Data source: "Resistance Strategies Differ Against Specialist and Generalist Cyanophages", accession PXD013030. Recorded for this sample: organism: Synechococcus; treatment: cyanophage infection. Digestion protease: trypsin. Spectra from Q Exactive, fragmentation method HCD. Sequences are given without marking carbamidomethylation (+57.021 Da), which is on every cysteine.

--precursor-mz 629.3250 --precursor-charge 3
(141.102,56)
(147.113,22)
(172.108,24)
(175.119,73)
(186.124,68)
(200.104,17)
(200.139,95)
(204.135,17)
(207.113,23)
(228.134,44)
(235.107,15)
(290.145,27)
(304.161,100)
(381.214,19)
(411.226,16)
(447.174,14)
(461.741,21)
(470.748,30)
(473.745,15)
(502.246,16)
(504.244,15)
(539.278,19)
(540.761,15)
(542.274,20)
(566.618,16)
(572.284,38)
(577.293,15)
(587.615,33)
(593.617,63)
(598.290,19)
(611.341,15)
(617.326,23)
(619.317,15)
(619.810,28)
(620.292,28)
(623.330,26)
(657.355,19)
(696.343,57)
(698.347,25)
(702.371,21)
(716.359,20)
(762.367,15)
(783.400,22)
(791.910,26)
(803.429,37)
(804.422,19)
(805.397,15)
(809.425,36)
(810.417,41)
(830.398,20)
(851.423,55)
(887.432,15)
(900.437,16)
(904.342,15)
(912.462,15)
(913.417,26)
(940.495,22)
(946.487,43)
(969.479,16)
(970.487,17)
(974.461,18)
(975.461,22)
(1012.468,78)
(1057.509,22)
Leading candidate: QRPQADIHHTAVIDER
Confidence: 0.90
Modified residues: none; Molecular formula: C79H128N28O26; Monoisotopic mass: 1884.9555 Da; Precursor mass error: -1.2 ppm; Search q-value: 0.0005; Neutral mass: 1884.953 Da; Order not shown by the fragments: Q1-D6, A11-D14
Peak labels:
mz,ion
175.12,y1
304.16,y2
702.37,y6
803.43,y7
940.50,y8
470.75,y8++
539.28,y9++
696.34,b6
809.43,b7
946.49,b8
473.75,b8++
542.27,b9++
791.91,b14++
461.74,y8-H2O++
619.32,b11-H2O++
619.81,b11-NH3++
783.40,b14-NH3++
623.33,prec-H2O+++